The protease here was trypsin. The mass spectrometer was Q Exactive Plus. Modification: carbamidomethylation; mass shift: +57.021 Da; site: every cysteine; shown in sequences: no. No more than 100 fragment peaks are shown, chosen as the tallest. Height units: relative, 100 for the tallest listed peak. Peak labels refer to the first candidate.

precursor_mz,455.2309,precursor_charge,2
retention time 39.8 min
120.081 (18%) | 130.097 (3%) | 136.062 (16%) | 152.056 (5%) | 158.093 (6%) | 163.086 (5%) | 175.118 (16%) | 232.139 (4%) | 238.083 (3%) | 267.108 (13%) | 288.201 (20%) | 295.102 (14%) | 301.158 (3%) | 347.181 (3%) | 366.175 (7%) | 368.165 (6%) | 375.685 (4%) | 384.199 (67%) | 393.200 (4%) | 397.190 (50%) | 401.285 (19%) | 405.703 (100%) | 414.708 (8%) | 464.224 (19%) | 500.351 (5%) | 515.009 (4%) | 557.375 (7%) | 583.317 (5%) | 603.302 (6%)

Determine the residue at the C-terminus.
Arginine (R).

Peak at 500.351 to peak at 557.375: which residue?
A gap of 57.024 fits glycine (G), residue mass 57.021.

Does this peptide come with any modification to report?
Yes, this peptide carries phosphorylation on S3.

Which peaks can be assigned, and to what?
288.201 → y2
401.285 → y3
175.118 → y1
557.375 → y5
158.093 → a2
500.351 → y4

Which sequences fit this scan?
- QGS[Phospho]GVILR, almost certain

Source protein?
Adapter molecule crk (CRK, P46108), residues 123 to 130.

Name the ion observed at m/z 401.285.
The signal at m/z 401.285 corresponds to y3, namely the last 3 residues (ILR), charge 1+.